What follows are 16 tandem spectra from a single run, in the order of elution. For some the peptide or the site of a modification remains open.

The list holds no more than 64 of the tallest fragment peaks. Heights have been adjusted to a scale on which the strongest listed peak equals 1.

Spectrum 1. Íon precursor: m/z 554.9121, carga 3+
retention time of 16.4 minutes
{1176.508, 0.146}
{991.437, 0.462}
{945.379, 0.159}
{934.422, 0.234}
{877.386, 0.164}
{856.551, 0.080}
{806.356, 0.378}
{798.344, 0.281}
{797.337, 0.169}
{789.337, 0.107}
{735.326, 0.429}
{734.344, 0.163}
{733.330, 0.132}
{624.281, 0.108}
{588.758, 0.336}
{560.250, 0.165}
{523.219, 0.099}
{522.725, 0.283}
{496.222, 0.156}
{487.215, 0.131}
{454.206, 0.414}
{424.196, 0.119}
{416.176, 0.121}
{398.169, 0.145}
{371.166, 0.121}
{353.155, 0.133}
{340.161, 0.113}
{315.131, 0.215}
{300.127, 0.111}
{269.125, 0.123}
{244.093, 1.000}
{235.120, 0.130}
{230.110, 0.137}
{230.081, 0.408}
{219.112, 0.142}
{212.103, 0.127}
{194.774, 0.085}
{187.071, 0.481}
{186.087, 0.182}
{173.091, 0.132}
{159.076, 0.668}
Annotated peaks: y4 (454.206); y8 (806.356); y9 +A (877.386); y10 +G (934.422); y11 +G (991.437); y11^2 (496.222); y13^2 +GA (560.250); y14 +G (1176.508); y14^2 (588.758); y15^2 +A (624.281); b2 +DA (187.071); b3 +G (244.093); b4 +A (315.131); b5 +T (416.176); b6 +A (487.215); b5-18 (398.169); a2 (159.076); int. AT (173.091); int. AGG (186.087); int. HP (235.120); int. AGSH (353.155)
Call: DAGATAGGAGGAAGSHPHSN
Match confidence: 99%
Modifications: none
Precursor mass error: +0.1 ppm
Protein's organism: Ramazzottius varieornatus

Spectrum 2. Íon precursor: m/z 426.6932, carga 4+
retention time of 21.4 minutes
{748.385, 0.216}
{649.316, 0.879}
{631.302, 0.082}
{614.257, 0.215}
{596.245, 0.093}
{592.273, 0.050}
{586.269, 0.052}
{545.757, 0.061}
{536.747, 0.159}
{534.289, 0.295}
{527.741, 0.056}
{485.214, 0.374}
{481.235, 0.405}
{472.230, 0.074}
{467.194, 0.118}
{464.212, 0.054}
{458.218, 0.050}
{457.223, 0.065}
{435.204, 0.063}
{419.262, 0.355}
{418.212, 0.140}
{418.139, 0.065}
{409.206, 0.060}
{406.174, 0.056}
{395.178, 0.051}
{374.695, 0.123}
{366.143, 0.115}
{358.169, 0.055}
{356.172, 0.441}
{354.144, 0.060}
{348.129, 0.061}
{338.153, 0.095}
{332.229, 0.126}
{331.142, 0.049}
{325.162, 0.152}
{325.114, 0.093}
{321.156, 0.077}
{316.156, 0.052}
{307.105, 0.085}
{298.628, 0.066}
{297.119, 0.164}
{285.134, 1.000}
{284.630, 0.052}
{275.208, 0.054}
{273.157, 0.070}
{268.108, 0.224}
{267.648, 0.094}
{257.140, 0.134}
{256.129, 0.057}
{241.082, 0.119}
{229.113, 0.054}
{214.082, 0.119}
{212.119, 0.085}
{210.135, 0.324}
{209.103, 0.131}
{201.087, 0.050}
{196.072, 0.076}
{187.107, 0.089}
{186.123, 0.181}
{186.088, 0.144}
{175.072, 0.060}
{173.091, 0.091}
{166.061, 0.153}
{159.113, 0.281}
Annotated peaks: y2 +KK (275.208); y3 +G (332.229); y4 +S (419.262); y4^2 (210.135); y5 +D (534.289); y5^2 (267.648); y6 +D (649.316); y6^2 (325.162); y7 +V (748.385); y7^2 (374.695); y8^2 +S (418.212); y10^2 +GS(-18.01) (481.235); y10^3 (321.156); y11^2 +E (545.757); b2 +FH (285.134); b3 +A (356.172); b4 +E (485.214); b5 +E (614.257); y6-18 (631.302); y6-18^2 (316.156); y8-18^2 (409.206); y10-18^2 (472.230); y11-18^2 (536.747); b5-18 (596.245); b5-18^2 (298.628); a2 (257.140); a4 (457.223); int. SV-28 (159.113); int. AE-28 (173.091); int. GK (186.123); int. SV (187.107); int. GS(-18.01)S-18 (196.072); int. AE (201.087); int. HA (209.103); int. GS(-18.01)S (214.082); int. S(-18.01)SV (256.129); int. SGK (273.157)
Call: FHAEEEGS(-18.01)SVDDSGKK
Match confidence: 55%
Next best: FHAEEEGSS(-18.01)VDDSGKK, 30%; another sequence or form, 15%
Same sequence; the site is what is uncertain.
Protein's organism: Ramazzottius varieornatus

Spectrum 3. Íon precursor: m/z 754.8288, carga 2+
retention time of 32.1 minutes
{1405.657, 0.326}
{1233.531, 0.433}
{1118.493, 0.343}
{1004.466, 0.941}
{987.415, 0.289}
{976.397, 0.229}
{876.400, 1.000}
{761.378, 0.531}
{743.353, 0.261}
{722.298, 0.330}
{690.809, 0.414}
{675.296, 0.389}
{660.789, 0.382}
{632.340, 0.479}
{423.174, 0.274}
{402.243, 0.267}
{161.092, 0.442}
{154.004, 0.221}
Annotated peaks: y3 +NLR (402.243); y5 +TE (632.340); y6 +E (761.378); y7 +D (876.400); y8 +Q (1004.466); y9 +N (1118.493); y10 +N(+0.98) (1233.531); y11^2 +S (660.789); a2 (161.092)
Call: TSSN(+0.98)NQDETENLR
Match confidence: 85%
Next best: another sequence or form, 15%
Modifications: deamidation on N4
Precursor mass error: +2.9 ppm
Protein's organism: Ramazzottius varieornatus

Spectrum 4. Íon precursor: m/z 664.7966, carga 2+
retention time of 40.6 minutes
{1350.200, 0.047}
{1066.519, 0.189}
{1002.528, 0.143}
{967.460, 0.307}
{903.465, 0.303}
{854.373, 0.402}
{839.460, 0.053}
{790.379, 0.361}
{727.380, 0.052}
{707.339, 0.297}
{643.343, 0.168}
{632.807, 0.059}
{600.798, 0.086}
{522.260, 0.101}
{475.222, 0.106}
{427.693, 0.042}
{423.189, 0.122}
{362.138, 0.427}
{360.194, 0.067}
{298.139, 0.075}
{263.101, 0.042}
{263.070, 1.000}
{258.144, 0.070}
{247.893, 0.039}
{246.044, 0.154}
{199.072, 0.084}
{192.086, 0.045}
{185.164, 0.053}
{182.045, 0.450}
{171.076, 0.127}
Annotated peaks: y7 (854.373); y7^2 (427.693); y8 +L (967.460); y9 +V (1066.519); b2 +DM(+15.99) (263.070); b3 +V (362.138); b4 +L (475.222); y2-18 (258.144); b2-64 (199.072); b3-64 (298.139); int. M(+15.99)VL (360.194)
Call: DM(+15.99)VLMGQVM(+31.99)EK
Match confidence: 20%
Next best: DM(+15.99)VLM(+31.99)GQVMEK, 20%; another sequence or form, 60%
Same sequence; the site is what is uncertain.

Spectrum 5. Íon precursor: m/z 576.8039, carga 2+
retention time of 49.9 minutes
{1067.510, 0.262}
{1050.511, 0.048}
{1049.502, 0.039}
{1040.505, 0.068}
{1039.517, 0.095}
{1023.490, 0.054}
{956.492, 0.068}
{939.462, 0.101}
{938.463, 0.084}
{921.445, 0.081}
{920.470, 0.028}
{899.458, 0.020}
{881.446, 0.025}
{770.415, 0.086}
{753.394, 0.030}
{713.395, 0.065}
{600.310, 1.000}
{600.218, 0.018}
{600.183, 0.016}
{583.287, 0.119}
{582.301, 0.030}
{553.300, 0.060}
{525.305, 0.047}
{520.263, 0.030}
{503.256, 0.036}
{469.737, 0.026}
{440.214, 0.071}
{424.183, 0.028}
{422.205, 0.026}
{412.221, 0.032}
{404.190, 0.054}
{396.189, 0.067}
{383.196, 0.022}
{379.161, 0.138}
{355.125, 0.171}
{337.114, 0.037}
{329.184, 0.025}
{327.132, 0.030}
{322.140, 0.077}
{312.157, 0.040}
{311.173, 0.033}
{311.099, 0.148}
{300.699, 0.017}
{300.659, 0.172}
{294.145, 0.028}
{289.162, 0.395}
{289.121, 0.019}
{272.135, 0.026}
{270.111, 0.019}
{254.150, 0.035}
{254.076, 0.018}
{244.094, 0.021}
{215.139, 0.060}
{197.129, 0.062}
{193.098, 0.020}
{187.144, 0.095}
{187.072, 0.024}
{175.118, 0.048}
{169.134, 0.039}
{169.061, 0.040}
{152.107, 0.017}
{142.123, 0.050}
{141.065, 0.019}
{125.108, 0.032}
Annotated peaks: y1 +R (175.118); y2 +N (289.162); y3 +D (404.190); y4 +V (503.256); y5 +P (600.310); y5^2 (300.659); y6 +L (713.395); y7 +G (770.415); y8 +E(-18.01) (881.446); y9 +G (938.463); y9^2 (469.737); y10 +T (1039.517); y10^2 (520.263); b2 +LT (215.139); b4 +GE(-18.01) (383.196); b5 +G (440.214); b6 +L (553.300); y2-17 (272.135); y5-18 (582.301); y5-17 (583.287); y7-17 (753.394); y9-17 (921.445); b2-18 (197.129); b3-18 (254.150); b5-18 (422.205); a2 (187.144); a5 (412.221); a6 (525.305); int. GE(-18.01)-28 (141.065); int. GE(-18.01) (169.061); int. TGE(-18.01) (270.111); int. PVD (312.157); int. TGE(-18.01)G (327.132)
Call: LTGE(-18.01)GLPVDNR
Match confidence: 65%
Next best: another sequence or form, 35%

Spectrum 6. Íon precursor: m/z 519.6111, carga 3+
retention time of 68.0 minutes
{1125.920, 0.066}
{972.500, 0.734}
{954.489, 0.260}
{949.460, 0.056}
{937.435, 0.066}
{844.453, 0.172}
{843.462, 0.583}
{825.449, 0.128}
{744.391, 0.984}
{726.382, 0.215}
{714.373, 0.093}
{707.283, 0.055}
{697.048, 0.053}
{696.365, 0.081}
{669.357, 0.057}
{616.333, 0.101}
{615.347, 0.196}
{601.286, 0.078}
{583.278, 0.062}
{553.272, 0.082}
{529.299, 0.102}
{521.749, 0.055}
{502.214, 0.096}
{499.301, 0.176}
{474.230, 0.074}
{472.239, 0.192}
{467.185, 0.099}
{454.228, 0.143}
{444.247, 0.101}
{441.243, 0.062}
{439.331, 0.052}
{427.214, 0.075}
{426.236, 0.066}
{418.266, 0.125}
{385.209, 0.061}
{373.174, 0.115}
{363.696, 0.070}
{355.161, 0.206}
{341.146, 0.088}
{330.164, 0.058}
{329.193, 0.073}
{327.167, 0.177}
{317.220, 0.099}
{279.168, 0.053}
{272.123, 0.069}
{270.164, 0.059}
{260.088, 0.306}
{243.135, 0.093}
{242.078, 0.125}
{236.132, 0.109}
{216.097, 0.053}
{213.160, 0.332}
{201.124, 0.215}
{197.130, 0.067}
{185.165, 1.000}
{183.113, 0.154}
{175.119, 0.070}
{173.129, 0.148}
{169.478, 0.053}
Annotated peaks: y3 +GIK (317.220); y4 +T (418.266); y6 +S(-18.01)Q (615.347); y7 +E (744.391); y8 +V (843.462); y9 +E (972.500); b2 +LV (213.160); b4 +GD (385.209); b5 +S (472.239); b7 +IE (714.373); y4-17^2 (201.124); y5-17 (529.299); y7-18 (726.382); y7-18^2 (363.696); y8-18 (825.449); y9-18 (954.489); b5-18 (454.228); b7-18 (696.365); a2 (185.165); a5 (444.247); int. GDS-18 (242.078); int. IE (243.135); int. GDS (260.088); int. VGD (272.123); int. SIE (330.164); int. GDSI (373.174)
Call: LVGDSIEVES(-18.01)QTGIK
Match confidence: 75%
Next best: LVGDSIEVE(-18.01)SQTGIK, 10%
Same sequence; the site is what is uncertain.
Protein's organism: Ramazzottius varieornatus

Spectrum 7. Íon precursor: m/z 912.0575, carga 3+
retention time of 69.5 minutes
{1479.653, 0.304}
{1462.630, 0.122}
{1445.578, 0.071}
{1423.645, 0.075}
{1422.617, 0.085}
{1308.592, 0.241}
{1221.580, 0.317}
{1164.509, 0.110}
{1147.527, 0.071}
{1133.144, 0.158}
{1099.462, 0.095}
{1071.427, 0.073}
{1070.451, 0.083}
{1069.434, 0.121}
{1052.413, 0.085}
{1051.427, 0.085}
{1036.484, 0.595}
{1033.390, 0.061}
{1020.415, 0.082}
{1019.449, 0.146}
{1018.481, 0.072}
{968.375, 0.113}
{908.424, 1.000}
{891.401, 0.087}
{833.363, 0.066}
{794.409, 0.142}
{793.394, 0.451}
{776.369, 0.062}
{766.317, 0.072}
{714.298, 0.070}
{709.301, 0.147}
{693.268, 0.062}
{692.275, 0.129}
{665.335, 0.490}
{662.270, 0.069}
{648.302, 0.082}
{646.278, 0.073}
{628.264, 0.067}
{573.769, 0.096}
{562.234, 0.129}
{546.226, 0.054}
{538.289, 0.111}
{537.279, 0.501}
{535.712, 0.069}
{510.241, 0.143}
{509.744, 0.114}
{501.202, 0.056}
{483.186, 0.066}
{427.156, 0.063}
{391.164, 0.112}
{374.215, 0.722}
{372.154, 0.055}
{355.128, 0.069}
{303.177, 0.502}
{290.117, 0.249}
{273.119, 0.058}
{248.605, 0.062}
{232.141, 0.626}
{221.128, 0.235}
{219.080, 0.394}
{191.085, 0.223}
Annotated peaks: y2 +GR (232.141); y3 +A (303.177); y4 +A (374.215); y5 +Y (537.279); y6 +Q (665.335); y7 +Q (793.394); y8 +N(+0.98) (908.424); y9 +Q (1036.484); y11 +GQ (1221.580); y12 +S (1308.592); y13 +N (1422.617); y14 +G (1479.653); y15^2 +W (833.363); b2 +M(+15.99)A (219.080); b3 +A (290.117); b4 +T (391.164); b6 +GN (562.234); b7 +F (709.301); b8 +G (766.317); b10 +SD (968.375); b11 +T (1069.434); y6-17 (648.302); y7-17 (776.369); y8-17 (891.401); y9-17 (1019.449); y10-17 (1147.527); y12-17^2 (646.278); y14-17 (1462.630); b7-17 (692.275); b11-18 (1051.427); b11-17 (1052.413); a2 (191.085); int. TGN (273.119); int. QQN(+0.98) (372.154)
Call: M(+15.99)AATGNFGSDTWGNSGQQN(+0.98)QQYAAGR
Match confidence: 98%
Modifications: oxidation on M1 and deamidation on N19
Precursor mass error: +1.2 ppm
Protein's organism: Ramazzottius varieornatus

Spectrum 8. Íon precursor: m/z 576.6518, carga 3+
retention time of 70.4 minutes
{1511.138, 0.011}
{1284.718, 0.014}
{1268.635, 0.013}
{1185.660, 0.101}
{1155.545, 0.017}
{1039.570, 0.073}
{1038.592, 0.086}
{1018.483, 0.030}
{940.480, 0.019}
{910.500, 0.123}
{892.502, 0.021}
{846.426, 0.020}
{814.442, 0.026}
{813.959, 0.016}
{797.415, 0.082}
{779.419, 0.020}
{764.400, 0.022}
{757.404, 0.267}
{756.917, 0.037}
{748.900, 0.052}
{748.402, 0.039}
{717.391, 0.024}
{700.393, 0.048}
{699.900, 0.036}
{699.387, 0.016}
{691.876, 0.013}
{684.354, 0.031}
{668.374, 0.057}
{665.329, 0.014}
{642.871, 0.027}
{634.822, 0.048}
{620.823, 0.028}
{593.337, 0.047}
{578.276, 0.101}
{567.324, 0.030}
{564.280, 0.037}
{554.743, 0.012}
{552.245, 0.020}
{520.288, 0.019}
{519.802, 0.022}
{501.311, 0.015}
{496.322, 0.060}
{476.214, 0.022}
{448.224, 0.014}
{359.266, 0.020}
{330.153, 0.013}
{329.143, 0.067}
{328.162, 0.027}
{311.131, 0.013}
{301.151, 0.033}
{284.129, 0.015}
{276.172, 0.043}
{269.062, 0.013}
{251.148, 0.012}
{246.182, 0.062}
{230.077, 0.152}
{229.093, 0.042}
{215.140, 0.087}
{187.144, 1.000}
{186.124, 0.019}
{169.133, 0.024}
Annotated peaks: y2 +VK (246.182); y3 +L (359.266); y4 +H (496.322); y6 +GD (668.374); y7 +E (797.415); y8 +L (910.500); y9 +K (1038.592); y9^2 (519.802); y10 +F (1185.660); y10^2 (593.337); y11 +V (1284.718); y11^2 (642.871); y12^2 +N (699.900); y13^2 +N(+0.98) (757.404); y14^2 +I (813.959); b2 +TI (215.140); y8-18 (892.502); y13-18^2 (748.402); y13-17^2 (748.900); a2 (187.144); int. N(+0.98)N (230.077); int. FK (276.172); int. N(+0.98)NV (329.143); int. N(+0.98)NVF (476.214)
Call: TIN(+0.98)NVFKLEGDHLVK
Match confidence: 50%
Next best: TINN(+0.98)VFKLEGDHLVK, 50%
Same sequence; the site is what is uncertain.
Protein's organism: Ramazzottius varieornatus

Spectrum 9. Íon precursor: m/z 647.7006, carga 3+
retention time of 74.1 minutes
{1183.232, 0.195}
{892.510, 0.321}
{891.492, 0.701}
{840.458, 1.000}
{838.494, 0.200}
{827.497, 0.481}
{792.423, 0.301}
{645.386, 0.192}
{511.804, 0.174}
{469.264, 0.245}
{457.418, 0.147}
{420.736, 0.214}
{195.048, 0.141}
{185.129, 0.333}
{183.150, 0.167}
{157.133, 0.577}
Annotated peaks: y6 (645.386); y7 +M(+15.99) (792.423); y8 +V (891.492); b2 +AL (185.129); b8 (840.458); b8^2 (420.736); b9^2 +P (469.264); y8-64 (827.497); a2 (157.133)
Call: ALQDLKGNPIVM(+15.99)QGSLLK
Match confidence: 45%
Next best: ALQDIKGNPIVM(+15.99)QGSLLK, 45%
The I/L forms fit the peaks equally well.

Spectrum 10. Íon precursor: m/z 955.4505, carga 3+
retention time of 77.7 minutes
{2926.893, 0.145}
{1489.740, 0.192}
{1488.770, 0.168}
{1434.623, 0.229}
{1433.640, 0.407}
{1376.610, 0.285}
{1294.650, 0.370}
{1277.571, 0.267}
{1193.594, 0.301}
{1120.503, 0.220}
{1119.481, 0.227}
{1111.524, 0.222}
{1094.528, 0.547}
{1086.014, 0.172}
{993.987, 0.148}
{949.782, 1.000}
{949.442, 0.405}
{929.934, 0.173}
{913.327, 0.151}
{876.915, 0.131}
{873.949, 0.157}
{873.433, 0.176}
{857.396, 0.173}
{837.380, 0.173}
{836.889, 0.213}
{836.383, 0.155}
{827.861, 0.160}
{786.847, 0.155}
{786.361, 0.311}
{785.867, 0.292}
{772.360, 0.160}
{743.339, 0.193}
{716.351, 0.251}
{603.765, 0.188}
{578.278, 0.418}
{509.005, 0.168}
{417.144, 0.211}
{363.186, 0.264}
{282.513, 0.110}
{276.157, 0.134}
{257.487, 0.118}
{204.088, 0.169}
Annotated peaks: y2 +EK (276.157); y3 +S (363.186); y5 +SQ (578.278); y11 (1094.528); y12 +V (1193.594); y13 +T (1294.650); y14^2 +H (716.351); y18^2 (873.433); b4 (417.144); b7 +VQV (743.339); b8 +N (857.396); b10 +FD (1119.481); b12 +SA (1277.571); b13 +V (1376.610); b14 +G (1433.640); b16^2 +HT (836.383); b16-17^2 (827.861); b17-18^2 (876.915); precursor-18^3 (949.442); precursor-17^3 (949.782); b16^2 M+1 (836.889)
Call: M(+15.99)AT(-18.01)DVQVNFDSAVGHTVSGATTVSQSEK
Match confidence: 25%
Next best: M(+15.99)ATD(-18.01)VQVNFDSAVGHTVSGATTVSQSEK, 10%; another sequence or form, 65%
Same sequence; the site is what is uncertain.

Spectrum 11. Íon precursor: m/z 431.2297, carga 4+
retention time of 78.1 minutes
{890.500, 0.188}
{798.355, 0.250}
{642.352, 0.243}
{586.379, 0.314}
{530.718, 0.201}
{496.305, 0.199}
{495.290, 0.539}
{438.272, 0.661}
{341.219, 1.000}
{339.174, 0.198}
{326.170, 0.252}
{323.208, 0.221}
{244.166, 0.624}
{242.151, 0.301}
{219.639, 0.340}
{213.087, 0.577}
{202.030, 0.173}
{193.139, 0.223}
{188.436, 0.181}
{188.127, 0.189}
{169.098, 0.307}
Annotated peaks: y2 +PK (244.166); y3 +P (341.219); y4 +P (438.272); y4^2 (219.639); y5 +G (495.290); y6 +F (642.352); b2 +LQ (242.151); b7 (798.355); y3-18 (323.208); int. PA (169.098); int. PD (213.087); int. PDL (326.170)
Call: LQETNPDLPAFGPPPK at M+1
Match confidence: 90%
Modifications: none
Protein's organism: Ramazzottius varieornatus

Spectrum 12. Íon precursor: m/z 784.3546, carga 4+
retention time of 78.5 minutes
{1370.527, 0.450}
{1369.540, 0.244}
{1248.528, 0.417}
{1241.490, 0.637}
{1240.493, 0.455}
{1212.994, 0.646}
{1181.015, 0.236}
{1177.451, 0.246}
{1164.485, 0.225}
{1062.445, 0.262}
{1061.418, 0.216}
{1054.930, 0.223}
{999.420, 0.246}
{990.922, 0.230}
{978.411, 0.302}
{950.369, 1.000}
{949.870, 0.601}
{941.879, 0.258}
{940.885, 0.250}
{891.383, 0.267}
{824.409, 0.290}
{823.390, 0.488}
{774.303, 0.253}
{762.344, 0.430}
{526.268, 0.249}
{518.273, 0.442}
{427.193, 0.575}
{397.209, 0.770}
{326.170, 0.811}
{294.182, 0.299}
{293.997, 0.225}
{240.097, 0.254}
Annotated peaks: y2 +FK (294.182); y4 +SH (518.273); y6 +ED (762.344); y7 +E (891.383); y8 +S (978.411); y10 +DM(+15.99) (1240.493); y11 +E (1369.540); y16^2 (949.870); y17^2 +V (999.420); y18-17^2 (1054.930); int. IPD (326.170); int. PDIA (397.209); int. PSNQ (427.193); y16^2 M+1 (950.369); y10 M+1 (1241.490)
Call: SIIPDIAPSNQVGSEQQEDM(+15.99)SEEDSHFK at M+1
Match confidence: 75%
Next best: SIIPDIAPSN(+0.98)QVGSEQQEDM(+15.99)SEEDSHFK, 10%; another sequence or form, 15%
A deamidated peptide is hard to tell from a heavier isotope of the unmodified one.
Protein's organism: Ramazzottius varieornatus

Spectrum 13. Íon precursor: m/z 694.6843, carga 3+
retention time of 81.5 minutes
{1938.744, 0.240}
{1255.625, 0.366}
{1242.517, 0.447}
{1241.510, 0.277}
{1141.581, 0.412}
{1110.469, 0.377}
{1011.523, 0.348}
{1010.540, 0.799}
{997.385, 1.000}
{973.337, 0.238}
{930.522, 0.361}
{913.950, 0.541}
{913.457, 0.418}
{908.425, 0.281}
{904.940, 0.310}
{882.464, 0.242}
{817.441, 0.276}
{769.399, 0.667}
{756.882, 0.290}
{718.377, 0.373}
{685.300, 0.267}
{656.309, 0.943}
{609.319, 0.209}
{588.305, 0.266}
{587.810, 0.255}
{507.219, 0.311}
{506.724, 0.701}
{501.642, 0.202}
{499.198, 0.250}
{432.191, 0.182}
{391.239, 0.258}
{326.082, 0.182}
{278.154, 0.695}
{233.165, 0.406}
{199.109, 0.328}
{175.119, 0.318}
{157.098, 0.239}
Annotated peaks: y1 +R (175.119); y5 (656.309); y6 +I (769.399); y7 +L (882.464); y9 +GA (1010.540); y10 +M (1141.581); y11 +N (1255.625); y14^2 +ASV (756.882); y17^2 +PTD (913.457); b2 +VG (157.098); y17-17^2 (904.940); int. SVNM (432.191)
Call: VGVPTDASVNMGALISEQHR at M+1
Match confidence: 90%
Modifications: none
Protein's organism: Ramazzottius varieornatus

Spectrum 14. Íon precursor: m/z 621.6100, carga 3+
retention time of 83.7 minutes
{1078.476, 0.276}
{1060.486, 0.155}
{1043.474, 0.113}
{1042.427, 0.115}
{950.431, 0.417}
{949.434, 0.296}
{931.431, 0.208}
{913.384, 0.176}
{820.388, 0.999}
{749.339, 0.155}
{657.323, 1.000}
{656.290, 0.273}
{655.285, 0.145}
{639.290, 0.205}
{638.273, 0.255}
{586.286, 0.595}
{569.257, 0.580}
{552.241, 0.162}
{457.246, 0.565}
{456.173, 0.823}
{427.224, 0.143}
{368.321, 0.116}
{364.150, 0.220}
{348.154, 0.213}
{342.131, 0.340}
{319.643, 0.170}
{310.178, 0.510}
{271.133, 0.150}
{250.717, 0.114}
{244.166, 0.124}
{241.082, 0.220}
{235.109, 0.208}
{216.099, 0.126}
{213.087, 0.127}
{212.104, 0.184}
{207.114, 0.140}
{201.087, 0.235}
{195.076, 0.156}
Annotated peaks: y2 +YK (310.178); y3 +F (457.246); y4 +E (586.286); y5 +A (657.323); y6 +Y (820.388); y7 +E (949.434); y8 +E (1078.476); b2 +NP (212.104); b4 +ED (456.173); b5 +I (569.257); b6 +S (656.290); b8 +QE (913.384); b9 +E (1042.427); y7-18 (931.431); b2-17 (195.076); b6-18 (638.273); int. AE (201.087); int. YA-28 (207.114); int. SQ (216.099); int. YA (235.109); int. PED (342.131); int. AEF (348.154); int. EYA (364.150); y7 M+1 (950.431)
Call: NPEDISQEEYAEFYK at M+1
Match confidence: 98%
Modifications: none
Protein's organism: Ramazzottius varieornatus

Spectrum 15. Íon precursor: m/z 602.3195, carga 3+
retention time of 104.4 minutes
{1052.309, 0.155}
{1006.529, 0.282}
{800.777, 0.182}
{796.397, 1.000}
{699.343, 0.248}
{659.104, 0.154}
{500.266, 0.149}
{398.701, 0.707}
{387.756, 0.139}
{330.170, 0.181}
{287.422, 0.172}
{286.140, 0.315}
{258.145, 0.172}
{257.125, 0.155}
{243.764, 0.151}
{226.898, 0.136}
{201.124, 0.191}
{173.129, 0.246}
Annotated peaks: y2 +TH (257.125); y7 (699.343); y8 +P (796.397); y8^2 (398.701); y10 +PL (1006.529); b3 +DGI (286.140); a3 (258.145); int. TV-28 (173.129); int. TV (201.124)
Call: DGILTVEAPLPGSNALTH
Match confidence: 90%
Modifications: none
Precursor mass error: -0.0 ppm
Protein's organism: Ramazzottius varieornatus

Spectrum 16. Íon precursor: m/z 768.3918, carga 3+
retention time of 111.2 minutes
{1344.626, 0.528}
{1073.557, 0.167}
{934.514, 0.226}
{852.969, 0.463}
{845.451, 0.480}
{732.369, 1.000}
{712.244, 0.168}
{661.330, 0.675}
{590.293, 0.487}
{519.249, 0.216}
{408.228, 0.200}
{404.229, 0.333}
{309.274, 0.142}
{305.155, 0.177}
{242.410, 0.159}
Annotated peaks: y4 (404.229); y5 +D (519.249); y6 +A (590.293); y7 +A (661.330); y8 +A (732.369); y9 +I (845.451); y11 +DI (1073.557); b14 (1344.626)
Call: GIASQIGVTSDAEDIIAAADGTAR at M+1
Match confidence: 90%
Modifications: none
Protein's organism: Ramazzottius varieornatus

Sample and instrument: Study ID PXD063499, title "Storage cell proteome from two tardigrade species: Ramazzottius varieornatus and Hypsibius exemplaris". Organisms in this study: Ramazzottius varieornatus and Hypsibius exemplaris. Protease used: trypsin. Instrument: Orbitrap Exploris 480, HCD.